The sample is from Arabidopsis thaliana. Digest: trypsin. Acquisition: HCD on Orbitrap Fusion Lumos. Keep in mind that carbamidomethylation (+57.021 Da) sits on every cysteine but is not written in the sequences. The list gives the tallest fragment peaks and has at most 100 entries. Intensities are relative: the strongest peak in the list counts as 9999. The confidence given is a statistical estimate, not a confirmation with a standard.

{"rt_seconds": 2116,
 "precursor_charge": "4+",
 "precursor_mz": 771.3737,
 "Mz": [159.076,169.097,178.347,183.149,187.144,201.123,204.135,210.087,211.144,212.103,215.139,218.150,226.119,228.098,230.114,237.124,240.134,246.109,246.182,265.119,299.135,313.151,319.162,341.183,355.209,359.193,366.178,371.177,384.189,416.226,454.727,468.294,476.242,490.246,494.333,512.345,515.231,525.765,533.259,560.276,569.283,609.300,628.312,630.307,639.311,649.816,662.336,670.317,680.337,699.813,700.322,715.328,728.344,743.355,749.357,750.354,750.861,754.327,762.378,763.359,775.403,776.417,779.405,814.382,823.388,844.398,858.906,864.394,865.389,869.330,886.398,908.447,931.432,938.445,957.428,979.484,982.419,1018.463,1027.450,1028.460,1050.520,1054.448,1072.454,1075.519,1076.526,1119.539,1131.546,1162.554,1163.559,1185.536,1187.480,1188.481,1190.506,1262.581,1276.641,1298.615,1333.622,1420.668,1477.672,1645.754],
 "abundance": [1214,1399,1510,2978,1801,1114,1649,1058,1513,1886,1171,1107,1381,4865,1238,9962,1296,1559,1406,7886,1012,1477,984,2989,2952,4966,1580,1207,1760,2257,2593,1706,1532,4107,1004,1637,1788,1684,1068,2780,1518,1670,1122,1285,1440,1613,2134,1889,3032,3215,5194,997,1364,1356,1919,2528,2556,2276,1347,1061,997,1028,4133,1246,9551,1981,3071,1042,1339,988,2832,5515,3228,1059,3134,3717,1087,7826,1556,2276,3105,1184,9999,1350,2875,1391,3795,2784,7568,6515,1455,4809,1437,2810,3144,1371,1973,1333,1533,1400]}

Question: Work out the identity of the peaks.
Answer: 218.150: y2; 355.209: y3; 468.294: y4; 743.355: y6; 844.398: y7; 931.432: y8; 1018.463: y9; 1131.546: y10; 1262.581: y11; 1333.622: y12; 1420.668: y13; 1477.672: y14; 1645.754: y16; 823.388: y16^2; 858.906: y17^2; 215.139: b2; 609.300: b5; 680.337: b6; 779.405: b7; 908.447: b8; 454.727: b8^2; 979.484: b9; 490.246: b9^2; 1050.520: b10; 525.765: b10^2; 569.283: b11^2; 1076.526: b23^2; 201.123: y2-17; 814.382: y16-18^2; 762.378: b7-17; 1119.539: b11-18; 560.276: b11-18^2; 639.311: b13-18^2; 187.144: a2; 212.103: internal AAS-18; 226.119: internal PAG; 228.098: internal SAS-18; 230.114: internal AAS; 240.134: internal AAP; 246.109: internal SAS; 313.151: internal PAGS; 366.178: internal DIH; 384.189: internal PAGSA; 515.231: internal PAGSAM

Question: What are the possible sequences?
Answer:
1. TIQHEAVEAASASAAPAGSAMLSSTCDIHAK | 0.99